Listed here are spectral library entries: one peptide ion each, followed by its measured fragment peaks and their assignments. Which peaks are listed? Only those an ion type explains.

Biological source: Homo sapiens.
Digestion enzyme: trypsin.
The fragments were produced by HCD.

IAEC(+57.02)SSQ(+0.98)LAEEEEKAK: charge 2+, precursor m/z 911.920
pk 129.102 53 "y_1-H2O+" | pk 130.086 11 "y_1-NH3+" | pk 133.043 13 "C(cam) immonium" | pk 147.112 13 "y_1+" | pk 157.134 33 "a_2+" | pk 185.128 100 "b_2+" | pk 201.124 9 "y_2-NH3+" | pk 218.150 13 "y_2+" | pk 314.169 30 "b_3+" | pk 346.244 13 "y_3+"
pk 361.117 9 "internal-AEC(+57.02)" | pk 579.278 31 "y_10-H2O++" | pk 604.335 10 "y_5+" | pk 733.374 12 "y_6+" | pk 844.416 11 "y_7-H2O+" | pk 862.414 39 "y_7+" | pk 933.453 71 "y_8+" | pk 1046.533 83 "y_9+" | pk 1262.601 32 "y_11+" | pk 1349.628 30 "y_12+"
pk 1350.632 37 "y_12+ iso1"
Reliability: 0.99